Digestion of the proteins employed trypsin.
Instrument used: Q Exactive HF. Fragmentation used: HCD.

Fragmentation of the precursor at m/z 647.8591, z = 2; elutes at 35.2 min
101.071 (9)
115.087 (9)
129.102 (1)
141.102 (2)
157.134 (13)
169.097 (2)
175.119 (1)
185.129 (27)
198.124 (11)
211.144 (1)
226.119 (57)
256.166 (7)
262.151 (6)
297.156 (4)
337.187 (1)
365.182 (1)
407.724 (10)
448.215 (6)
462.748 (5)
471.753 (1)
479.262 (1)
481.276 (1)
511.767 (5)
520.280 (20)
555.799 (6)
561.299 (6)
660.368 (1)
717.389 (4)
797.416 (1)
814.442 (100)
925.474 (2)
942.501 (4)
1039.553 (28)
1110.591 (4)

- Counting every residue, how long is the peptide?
  13 amino acid residues.

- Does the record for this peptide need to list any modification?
  None to report.

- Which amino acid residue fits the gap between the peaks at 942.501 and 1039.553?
  The interval measures 97.052 and matches proline (P), residue mass 97.053.

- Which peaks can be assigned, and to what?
  814.442 y8+, 226.119 int. PQ, 1039.553 y10+, 185.129 b2+, 520.280 y10++, 157.134 a2+, 198.124 int. PQ-CO, 407.724 y8++, 101.071 Q immonium, 256.166 b3+, 561.299 y5+, 555.799 y11++, 262.151 y2+, 448.215 y4+, 511.767 y10-NH3++, 462.748 y9-H2O++, 942.501 y9+, 717.389 y7+, 1110.591 y11+, 297.156 int. APQ, 925.474 y9-NH3+, 169.097 int. AP, 141.102 int. AP-CO, 797.416 y8-NH3+, 481.276 b5+, 471.753 y9++, 479.262 int. PQPGV, 175.119 y1+, 660.368 y6+

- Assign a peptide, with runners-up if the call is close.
  ALAPQPGVLGESR
Chance of being right: 99%
Close rivals: none close

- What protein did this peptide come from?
  Flotillin family inner membrane protein sll1021 (sll1021, P72929), residues 574 to 586.